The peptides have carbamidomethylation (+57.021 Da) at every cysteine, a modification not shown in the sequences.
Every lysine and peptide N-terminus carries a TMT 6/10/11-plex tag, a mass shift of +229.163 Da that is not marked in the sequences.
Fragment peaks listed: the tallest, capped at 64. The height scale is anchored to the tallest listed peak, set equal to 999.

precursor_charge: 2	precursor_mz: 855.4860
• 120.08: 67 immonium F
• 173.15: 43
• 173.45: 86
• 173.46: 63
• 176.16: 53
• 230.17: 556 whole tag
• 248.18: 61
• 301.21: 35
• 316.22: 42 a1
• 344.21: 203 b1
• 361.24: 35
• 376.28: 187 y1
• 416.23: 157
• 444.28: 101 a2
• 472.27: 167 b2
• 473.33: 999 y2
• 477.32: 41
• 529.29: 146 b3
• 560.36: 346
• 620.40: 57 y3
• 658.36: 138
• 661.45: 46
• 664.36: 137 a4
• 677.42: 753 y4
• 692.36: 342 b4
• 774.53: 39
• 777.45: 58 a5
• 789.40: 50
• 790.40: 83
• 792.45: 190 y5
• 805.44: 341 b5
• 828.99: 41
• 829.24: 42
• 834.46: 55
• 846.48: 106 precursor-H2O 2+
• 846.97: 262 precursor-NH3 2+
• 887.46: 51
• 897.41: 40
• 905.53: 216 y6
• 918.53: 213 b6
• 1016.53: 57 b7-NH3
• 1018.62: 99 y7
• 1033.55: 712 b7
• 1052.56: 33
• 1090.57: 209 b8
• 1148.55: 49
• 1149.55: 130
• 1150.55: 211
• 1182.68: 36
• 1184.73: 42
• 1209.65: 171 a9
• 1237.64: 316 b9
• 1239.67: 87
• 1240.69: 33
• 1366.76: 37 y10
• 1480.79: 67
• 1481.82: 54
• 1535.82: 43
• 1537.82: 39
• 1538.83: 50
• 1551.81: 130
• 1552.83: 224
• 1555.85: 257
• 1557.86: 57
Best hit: NQGYILDGFPK - near certain, 99%
PTMs: only the fixed ones | Molecular formula: C74[13C]8H126N16[15N]2O21 | Mass error: +1.2 ppm | Intensity explained: 69% | Backbone bonds with an ion: 10 of 10 | Observed mass: 1708.957 Da | Residues the ladder does not order: none
Another precursor seems to contribute: ADIEMPFDPSK (2+, m/z 854.46): b2 = 416.23, y3 = 560.36, b4 = 658.36, b5 = 789.40, b8 = 1148.55

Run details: Taxonomy: Homo sapiens. Conditions of this sample: material: sperm from semen; clinical group: normal. Protease for the digest: trypsin. Acquired on Orbitrap Fusion with HCD.